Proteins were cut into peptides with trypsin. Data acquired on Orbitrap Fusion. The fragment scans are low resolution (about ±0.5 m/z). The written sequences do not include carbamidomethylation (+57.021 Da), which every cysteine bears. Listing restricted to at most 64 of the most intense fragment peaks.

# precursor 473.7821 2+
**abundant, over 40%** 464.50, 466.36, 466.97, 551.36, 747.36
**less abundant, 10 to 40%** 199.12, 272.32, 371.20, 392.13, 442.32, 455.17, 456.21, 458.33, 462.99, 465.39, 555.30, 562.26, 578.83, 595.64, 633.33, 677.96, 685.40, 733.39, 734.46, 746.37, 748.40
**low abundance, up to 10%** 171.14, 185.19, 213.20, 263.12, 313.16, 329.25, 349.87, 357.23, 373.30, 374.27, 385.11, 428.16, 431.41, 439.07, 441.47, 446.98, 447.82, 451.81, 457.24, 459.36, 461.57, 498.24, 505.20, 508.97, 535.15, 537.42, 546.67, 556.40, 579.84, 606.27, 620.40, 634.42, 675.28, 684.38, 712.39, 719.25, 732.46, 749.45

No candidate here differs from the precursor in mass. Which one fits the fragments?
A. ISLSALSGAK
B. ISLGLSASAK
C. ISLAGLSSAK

C, that is, ISLAGLSSAK.

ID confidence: very high
Annotated peaks:
mz,ion
357.23,a4
385.11,b4
392.13,y4
442.32,b5
464.50,prec-H2O 2+
505.20,y5
555.30,b6
556.40,b6 iso1
562.26,y6
633.33,y7
634.42,y7 iso1
746.37,y8